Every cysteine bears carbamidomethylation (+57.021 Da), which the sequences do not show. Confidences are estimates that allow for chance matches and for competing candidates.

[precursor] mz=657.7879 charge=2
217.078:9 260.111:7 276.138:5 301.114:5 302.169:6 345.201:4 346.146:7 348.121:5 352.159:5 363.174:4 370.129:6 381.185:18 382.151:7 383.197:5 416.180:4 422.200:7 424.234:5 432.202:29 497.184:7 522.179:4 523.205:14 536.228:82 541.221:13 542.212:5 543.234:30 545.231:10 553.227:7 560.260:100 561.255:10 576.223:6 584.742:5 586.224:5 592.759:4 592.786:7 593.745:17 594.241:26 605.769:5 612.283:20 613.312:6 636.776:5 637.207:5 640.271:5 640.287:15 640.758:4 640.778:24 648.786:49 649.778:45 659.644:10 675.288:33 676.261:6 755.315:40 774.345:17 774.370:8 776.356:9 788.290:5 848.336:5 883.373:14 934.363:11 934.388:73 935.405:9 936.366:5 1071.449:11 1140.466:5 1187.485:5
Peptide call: KDHCAE(me)QPCR
P(correct): 0.90
Alternative assignments: none
Mods: methylation on E6 | Protein match: EGF-like domain-containing protein (EDS130_LOCUS20142, A0A815NEJ9) | Position in protein: 182-191 | Neutral mass: 1313.561 Da | Order not shown by the fragments: P8-C9
Matched peaks: 352.16 -> y5^2 | 363.17 -> b3-H2O | 381.19 -> b3 | 432.20 -> y3 | 523.21 -> b4-H2O | 536.23 -> y8^2 | 541.22 -> b4 | 543.23 -> y4-NH3 | 560.26 -> y4 | 584.74 -> y9-H2O^2 | 593.75 -> y9^2 | 594.24 -> b5-H2O | 648.79 -> precursor-H2O^2 | 755.32 -> b6 | 774.35 -> y6 | 883.37 -> b7 | 934.39 -> y7 | 1071.45 -> y8 | 1140.47 -> b9

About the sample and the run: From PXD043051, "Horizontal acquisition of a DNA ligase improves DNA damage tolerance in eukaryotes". Species: Adineta vaga. The peptides come from proteins digested with trypsin. The instrument was timsTOF Pro.